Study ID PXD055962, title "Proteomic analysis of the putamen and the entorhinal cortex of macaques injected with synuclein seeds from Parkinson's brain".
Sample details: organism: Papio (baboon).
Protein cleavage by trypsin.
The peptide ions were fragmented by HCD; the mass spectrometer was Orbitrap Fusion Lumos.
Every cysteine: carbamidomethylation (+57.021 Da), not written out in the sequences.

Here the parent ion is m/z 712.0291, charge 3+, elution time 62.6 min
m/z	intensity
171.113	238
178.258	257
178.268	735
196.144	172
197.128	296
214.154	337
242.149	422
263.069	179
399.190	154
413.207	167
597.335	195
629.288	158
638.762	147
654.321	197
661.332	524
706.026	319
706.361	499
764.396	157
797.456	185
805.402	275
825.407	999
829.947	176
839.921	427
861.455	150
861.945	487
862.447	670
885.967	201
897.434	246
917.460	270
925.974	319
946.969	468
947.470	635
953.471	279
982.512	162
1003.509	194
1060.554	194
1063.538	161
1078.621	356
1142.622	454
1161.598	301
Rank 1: QLVDIREPETQPVCFFR
Confidence: very likely, 90%
Bonds covered: 7 of 16 | Source protein: Intercellular adhesion molecule 5 (ICAM5, A0A0A0MUU6) | Location: 86-102 | Residues whose order the peaks leave open: I5-T10, P12-V13, C14-R17
Marked peaks: 214.154 is a2; 242.149 is b2; 413.207 is y6++; 629.288 is y4; 706.026 is p-H2O+++; 706.361 is p-NH3+++; 825.407 is y6; 839.921 is y13++; 897.434 is y14++; 946.969 is y15++; 947.470 is y15++ isotope; 953.471 is y7; 1003.509 is y16++; 1063.538 is b9-NH3